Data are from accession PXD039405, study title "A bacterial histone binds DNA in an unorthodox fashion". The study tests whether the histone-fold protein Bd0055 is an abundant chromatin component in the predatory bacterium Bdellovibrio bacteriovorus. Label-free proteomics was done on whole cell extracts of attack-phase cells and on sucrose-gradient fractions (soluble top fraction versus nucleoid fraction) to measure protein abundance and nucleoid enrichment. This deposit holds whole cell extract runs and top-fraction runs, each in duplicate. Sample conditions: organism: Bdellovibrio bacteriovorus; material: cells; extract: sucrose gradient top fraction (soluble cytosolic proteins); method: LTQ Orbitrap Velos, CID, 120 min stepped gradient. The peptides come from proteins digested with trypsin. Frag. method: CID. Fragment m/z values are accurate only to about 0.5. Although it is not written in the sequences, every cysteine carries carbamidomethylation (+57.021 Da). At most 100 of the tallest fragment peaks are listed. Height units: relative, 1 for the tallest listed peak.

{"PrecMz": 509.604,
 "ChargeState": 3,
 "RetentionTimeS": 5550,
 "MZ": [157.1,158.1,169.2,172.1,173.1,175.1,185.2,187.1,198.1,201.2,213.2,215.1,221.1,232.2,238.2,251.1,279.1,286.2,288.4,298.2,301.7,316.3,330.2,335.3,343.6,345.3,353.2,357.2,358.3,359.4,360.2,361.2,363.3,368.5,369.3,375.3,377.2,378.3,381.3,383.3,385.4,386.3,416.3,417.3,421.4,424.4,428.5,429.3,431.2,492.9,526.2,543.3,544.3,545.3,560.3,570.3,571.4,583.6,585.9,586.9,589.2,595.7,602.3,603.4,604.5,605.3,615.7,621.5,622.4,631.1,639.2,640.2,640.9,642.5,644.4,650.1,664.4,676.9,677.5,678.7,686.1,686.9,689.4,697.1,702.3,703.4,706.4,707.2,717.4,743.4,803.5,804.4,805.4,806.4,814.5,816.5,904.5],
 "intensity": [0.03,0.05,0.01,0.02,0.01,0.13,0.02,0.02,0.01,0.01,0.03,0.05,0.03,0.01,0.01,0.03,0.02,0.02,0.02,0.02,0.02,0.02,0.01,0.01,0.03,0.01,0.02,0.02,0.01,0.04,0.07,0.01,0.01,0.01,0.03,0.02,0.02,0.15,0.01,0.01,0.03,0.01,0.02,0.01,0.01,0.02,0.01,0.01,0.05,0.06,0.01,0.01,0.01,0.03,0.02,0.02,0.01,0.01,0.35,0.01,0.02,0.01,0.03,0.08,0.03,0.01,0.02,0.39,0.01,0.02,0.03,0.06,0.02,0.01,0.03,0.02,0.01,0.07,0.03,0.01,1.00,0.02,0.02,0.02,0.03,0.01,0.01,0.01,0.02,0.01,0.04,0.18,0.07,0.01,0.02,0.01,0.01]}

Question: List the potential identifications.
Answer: GVEAWPAVDADLRK
Reliability: confident, 99%

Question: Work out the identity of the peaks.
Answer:
| m/z | ion |
|---|---|
| 686.1 | y12++ |
| 621.5 | y11++ |
| 585.9 | y10++ |
| 492.9 | y9++ |
| 640.2 | b6 |
| 602.3 | y5 |
| 157.1 | b2 |